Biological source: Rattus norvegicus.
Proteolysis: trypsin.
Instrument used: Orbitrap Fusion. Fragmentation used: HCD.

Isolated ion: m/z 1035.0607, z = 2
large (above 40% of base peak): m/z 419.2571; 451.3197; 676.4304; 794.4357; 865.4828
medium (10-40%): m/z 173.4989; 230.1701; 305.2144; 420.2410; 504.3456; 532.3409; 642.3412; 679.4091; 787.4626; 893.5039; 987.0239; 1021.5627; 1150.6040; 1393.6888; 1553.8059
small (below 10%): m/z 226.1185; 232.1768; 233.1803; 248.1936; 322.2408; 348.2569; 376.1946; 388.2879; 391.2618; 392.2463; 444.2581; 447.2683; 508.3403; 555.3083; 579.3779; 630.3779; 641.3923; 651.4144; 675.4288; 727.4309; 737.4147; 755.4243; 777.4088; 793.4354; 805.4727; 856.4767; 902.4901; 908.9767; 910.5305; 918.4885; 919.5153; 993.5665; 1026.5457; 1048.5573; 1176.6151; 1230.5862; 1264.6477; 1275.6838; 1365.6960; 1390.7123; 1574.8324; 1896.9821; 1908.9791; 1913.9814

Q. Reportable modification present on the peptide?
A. Yep: a TMTpro tag on the N-terminus and a TMTpro tag on K12.

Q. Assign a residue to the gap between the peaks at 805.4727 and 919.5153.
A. A residue mass of 114.0429, that of asparagine (N), matches the observed gap of 114.0426.

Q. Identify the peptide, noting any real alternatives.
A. [TMTpro]-NLFDVQENEPQK[TMTpro] (confidence 0.99)

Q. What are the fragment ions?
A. 226.12 (internal-PQ); 305.21 (intact tag); 391.26 (a1); 419.26 (b1); 451.32 (y1); 504.35 (a2); 532.34 (b2); 579.38 (y2); 651.41 (a3); 676.43 (y3); 679.41 (b3); 777.41 (b4-NH3); 787.46 (y4-H2O); 794.44 (b4); 805.47 (y4); 893.50 (b5); 902.49 (y5-NH3); 919.52 (y5); 993.57 (a6); 1021.56 (b6); 1026.55 (parent-NH3^2); 1048.56 (y6); 1150.60 (b7); 1176.62 (y7); 1264.65 (b8); 1275.68 (y8); 1365.70 (a9); 1390.71 (y9); 1393.69 (b9)

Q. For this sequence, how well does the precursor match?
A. The error is -0.9 ppm relative to the theoretical m/z of 1035.0616.

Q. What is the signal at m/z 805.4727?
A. That peak, m/z 805.4727, is y4: the last 4 residues (EPQK), charge 1+.

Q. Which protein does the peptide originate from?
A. Voltage-dependent calcium channel subunit alpha-2/delta-2 (Cacna2d2, Q8CFG6), residues 106 to 117.

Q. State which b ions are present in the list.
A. b1, b2, b3, b4, b5, b6, b7, b8 and b9.